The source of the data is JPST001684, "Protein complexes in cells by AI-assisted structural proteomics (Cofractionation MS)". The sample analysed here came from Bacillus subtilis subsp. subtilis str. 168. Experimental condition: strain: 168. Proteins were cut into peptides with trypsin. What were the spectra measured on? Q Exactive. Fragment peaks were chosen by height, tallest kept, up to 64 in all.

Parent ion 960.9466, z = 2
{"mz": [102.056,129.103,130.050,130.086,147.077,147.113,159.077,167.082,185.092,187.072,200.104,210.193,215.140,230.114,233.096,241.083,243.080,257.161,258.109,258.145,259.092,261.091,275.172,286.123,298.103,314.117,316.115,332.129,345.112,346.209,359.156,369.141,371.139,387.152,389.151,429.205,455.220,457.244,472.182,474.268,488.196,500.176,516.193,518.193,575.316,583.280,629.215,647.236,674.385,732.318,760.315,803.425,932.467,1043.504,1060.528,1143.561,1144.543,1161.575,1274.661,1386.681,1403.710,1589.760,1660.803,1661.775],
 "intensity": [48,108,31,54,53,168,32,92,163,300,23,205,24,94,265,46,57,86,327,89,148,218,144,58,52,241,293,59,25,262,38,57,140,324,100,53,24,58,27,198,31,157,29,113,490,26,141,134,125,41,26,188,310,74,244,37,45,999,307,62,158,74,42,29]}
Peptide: Q(deam)MAGEEITQEEVTQAQK - 0.99
Calculated mass: 1919.8782 Da | Error: +0.2 ppm | Intensity explained: 88% | Protein match: UPF0342 protein YheA (yheA, O07542) | Position in protein: 56-72 | Organism: Bacillus subtilis | Precursor neutral mass: 1919.879 Da | Residues the ladder does not order: Q1-M2
Peak identities: 102.056 is a1, 129.103 is y1-18, 130.086 is y1-17, 147.113 is y1, 159.077 is internal GE-28, 187.072 is internal GE, 200.104 is internal QA, 215.140 is internal IT, 230.114 is internal TQ, 233.096 is a2, 241.083 is internal EE-18, 243.080 is b2-18, 257.161 is y2-18, 258.109 is internal QE, 258.145 is y2-17, 259.092 is internal EE, 261.091 is b2, 275.172 is y2, 298.103 is internal GEE-18, 314.117 is b3-18, 316.115 is internal GEE, 332.129 is b3, 346.209 is y3, 359.156 is internal TQE, 369.141 is internal QEE-18, 371.139 is b4-18, 387.152 is internal QEE, 389.151 is b4, 457.244 is y4-17, 474.268 is y4, 500.176 is b5-18, 518.193 is b5, 575.316 is y5, 647.236 is b6, 674.385 is y6, 760.315 is b7, 803.425 is y7, 932.467 is y8, 1043.504 is y9-17, 1060.528 is y9, 1143.561 is y10-18, 1144.543 is y10-17, 1161.575 is y10, 1274.661 is y11, 1386.681 is y12-17, 1403.710 is y12, 1589.760 is y14, 1660.803 is y15